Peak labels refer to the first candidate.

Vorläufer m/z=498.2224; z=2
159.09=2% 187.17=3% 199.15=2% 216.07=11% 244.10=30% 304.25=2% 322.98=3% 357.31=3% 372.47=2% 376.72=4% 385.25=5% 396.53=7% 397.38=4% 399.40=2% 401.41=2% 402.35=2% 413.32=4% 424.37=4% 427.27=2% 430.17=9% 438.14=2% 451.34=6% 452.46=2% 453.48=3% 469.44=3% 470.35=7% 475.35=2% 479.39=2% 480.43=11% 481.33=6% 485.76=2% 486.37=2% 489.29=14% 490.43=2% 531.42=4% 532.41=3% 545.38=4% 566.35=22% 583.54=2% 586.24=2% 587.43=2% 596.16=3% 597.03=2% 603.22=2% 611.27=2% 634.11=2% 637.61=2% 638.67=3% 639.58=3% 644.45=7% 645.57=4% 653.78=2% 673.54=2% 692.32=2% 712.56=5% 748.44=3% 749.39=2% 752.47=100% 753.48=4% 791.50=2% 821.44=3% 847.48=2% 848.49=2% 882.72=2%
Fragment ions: 304.25 = y2, 451.34 = y3, 566.35 = y4, 752.47 = y5, 244.10 = b2, 430.17 = b3, 545.38 = b4, 692.32 = b5, 821.44 = b6, 216.07 = a2, 402.35 = a3, 489.29 = parent-H2O²⁺, 452.46 = y3 iso1, 753.48 = y5 iso1
Top hit: GWWDFER
Confidence: 99%
PTMs: none | Monoisotopic mass: 994.4297 Da | Error: +0.5 ppm | Matched intensity: 58% | Backbone bonds with an ion: 5 of 6 | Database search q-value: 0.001 | Order not shown by the fragments: G1-W2

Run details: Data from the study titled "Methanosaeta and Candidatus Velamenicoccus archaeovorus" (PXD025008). The sample: run type: fraction series; organism: Methanosaeta and Candidatus Velamenicoccus archaeovorus (enrichment culture); material: cells; medium: methanogenic medium with limonene as carbon source; fraction: gel slice 10. The enzyme used for digestion was trypsin. Instrument = LTQ Orbitrap Velos; fragmentation = CID. MS2 resolution: low (0.5 m/z tolerance).